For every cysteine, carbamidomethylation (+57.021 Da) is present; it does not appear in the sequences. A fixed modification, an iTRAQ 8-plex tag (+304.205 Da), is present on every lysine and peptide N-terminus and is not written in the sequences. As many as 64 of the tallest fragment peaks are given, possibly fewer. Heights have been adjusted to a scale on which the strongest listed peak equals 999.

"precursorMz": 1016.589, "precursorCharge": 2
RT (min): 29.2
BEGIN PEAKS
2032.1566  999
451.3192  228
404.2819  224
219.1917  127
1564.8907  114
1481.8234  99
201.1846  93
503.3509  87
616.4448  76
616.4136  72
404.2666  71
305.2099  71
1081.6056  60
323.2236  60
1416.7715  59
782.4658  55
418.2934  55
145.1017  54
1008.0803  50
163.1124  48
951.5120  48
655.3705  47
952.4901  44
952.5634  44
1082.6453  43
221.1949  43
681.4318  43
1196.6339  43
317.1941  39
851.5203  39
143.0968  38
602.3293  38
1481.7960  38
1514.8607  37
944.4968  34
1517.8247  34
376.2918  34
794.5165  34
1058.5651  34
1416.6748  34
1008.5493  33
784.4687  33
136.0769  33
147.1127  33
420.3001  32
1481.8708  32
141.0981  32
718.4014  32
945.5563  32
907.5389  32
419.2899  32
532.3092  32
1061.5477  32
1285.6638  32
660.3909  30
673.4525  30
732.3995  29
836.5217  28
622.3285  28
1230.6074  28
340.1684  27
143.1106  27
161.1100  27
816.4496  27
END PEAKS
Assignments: Imm-Y at 136.08, a1 at 376.29, b1 at 404.28, y1 at 451.32, b2 at 503.35, y7-H2O^2 at 532.31, b3 at 616.44, b4 at 673.45, y3 at 681.43, y4 at 794.52, b5 at 836.52, y6 at 952.56, p-NH3^2 at 1008.08, y7 at 1081.61, y8 at 1196.63, p at 2032.16
Ranked matches: {"VVIGYDEGTIMVK": "confident, 99%"}
Mods: only the fixed ones
Chemical formula: C78[13C]14H154N20[15N]2O26S
Theoretical neutral mass: 2031.1536 Da
Bonds covered: 10 of 12
Order not shown by the fragments: G8-T9, M11-V12

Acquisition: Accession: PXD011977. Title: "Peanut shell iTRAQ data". The biological source of the sample is Arachis hypogaea. Sample details: run type: fraction series; material: shell; extract: high-pH reversed-phase peptide fraction; itraq channels: mixed treatment conditions. Protease for the digest: trypsin. Instrument used: TripleTOF 5600.